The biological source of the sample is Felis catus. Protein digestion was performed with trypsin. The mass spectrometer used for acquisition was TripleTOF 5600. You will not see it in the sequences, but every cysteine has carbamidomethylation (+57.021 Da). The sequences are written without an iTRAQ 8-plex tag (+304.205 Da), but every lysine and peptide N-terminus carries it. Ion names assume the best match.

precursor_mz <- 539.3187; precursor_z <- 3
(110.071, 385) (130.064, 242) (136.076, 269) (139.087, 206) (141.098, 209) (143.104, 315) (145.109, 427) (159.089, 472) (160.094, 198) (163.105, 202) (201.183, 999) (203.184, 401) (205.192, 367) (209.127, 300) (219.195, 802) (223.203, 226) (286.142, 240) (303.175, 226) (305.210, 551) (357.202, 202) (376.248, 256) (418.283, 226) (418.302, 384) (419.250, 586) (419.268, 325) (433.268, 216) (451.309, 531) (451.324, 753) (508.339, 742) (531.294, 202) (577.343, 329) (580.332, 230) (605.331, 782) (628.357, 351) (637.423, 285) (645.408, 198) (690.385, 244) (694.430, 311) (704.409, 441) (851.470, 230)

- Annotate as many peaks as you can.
  m/z 451.32: y1 +K
m/z 637.42: y3 +VS
m/z 419.25: b1 +N
m/z 605.33: b2 +W
m/z 704.41: b3 +V
m/z 851.47: b4 +F
m/z 577.34: a2
m/z 159.09: W immonium

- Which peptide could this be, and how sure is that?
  {"NWVFQVSK": 0.98}

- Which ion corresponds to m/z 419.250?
  The ion b1 accounts for m/z 419.250: the first residue (N), charge 1+.

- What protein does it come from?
  E3 ubiquitin-protein ligase (HECTD1, A0ABI7Z9K0), residues 1165 to 1172.

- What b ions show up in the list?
  b1, b2, b3 and b4.